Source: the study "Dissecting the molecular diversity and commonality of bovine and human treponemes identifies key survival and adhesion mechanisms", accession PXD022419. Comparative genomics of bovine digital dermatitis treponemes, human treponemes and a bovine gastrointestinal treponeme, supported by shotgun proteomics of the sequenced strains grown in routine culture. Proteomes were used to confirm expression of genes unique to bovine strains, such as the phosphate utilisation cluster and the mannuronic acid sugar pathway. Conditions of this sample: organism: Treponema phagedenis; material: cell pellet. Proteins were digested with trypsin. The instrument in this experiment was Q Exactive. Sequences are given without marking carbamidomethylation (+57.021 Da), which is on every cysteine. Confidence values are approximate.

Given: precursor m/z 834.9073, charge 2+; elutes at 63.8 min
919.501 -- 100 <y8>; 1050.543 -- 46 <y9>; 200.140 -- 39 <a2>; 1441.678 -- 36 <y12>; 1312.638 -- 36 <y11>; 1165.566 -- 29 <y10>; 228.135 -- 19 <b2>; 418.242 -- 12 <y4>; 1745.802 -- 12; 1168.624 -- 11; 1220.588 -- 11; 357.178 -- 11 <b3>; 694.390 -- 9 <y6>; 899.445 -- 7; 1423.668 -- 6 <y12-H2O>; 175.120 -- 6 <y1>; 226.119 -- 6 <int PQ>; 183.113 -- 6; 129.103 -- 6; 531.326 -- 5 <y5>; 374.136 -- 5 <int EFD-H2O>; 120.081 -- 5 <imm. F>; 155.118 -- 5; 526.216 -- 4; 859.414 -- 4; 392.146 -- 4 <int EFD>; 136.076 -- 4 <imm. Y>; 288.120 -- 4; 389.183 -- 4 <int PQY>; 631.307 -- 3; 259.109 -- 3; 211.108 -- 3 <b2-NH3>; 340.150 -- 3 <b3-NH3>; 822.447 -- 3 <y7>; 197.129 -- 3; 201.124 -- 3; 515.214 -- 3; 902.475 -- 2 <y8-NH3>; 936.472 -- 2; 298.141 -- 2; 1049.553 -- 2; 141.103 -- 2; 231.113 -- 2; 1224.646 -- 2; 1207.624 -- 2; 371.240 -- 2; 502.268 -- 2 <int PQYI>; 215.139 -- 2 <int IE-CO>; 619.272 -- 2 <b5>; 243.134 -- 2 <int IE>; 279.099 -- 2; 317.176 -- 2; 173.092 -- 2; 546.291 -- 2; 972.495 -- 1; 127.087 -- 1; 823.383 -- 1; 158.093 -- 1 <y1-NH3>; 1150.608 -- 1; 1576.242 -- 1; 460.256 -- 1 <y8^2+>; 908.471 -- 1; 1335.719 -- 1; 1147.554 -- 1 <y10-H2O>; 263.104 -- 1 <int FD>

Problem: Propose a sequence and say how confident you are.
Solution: NIEFDMPQYIGSVR
Reliability: 99%

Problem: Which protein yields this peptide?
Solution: Alpha-2-macroglobulin family protein (FUT82_11805, A0AAE6IUK4, Treponema phagedenis), residues 1204 to 1217; number of other genes with the same peptide: 1.

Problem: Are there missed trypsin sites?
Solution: No missed cleavages.

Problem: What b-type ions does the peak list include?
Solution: b2, b3 and b5.